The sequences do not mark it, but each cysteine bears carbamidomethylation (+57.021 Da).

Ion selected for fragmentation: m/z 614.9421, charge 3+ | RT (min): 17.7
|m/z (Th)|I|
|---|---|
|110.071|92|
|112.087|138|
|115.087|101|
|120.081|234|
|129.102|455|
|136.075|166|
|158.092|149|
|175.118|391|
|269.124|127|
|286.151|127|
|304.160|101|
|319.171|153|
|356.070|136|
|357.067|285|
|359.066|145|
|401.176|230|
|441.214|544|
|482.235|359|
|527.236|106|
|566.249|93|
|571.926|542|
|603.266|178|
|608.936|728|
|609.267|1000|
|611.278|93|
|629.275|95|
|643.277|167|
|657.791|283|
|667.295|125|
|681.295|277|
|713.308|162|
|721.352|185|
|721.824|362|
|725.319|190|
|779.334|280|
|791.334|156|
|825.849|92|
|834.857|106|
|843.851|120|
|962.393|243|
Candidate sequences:
1) ERDQGGFGDRNEYGSR - confident
Modifications: none; Chemical formula: C74H111N27O29; Calculated monoisotopic mass: 1841.8041 Da; Error: +0.2 ppm; Backbone bonds with an ion: 14 of 15
Annotation: imm(R-NH3) 112.09; imm(F) 120.08; imm(Y) 136.08; y1-NH3 158.09; y1 175.12; b2-NH3 269.12; b2 286.15; y3 319.17; b3 401.18; y7 2+ 441.21; y4 482.24; y9 2+ 527.24; y15 3+ 571.93; p-H2O 3+ 608.94; p-NH3 3+ 609.27; y5 611.28; y11 2+ 629.28; b6 643.28; y12 2+ 657.79; b12 2+ 681.30; y13-NH3 2+ 713.31; y13 2+ 721.82; y6 725.32; y14 2+ 779.33; b14 2+ 791.33; b15-H2O 2+ 825.85; b15 2+ 834.86; b9 962.39

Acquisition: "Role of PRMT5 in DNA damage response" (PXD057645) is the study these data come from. Biological source: Homo sapiens. Sample conditions: treatment: untreated. Proteins were cut into peptides with trypsin. Spectra were recorded on Orbitrap Exploris 240 using HCD fragmentation.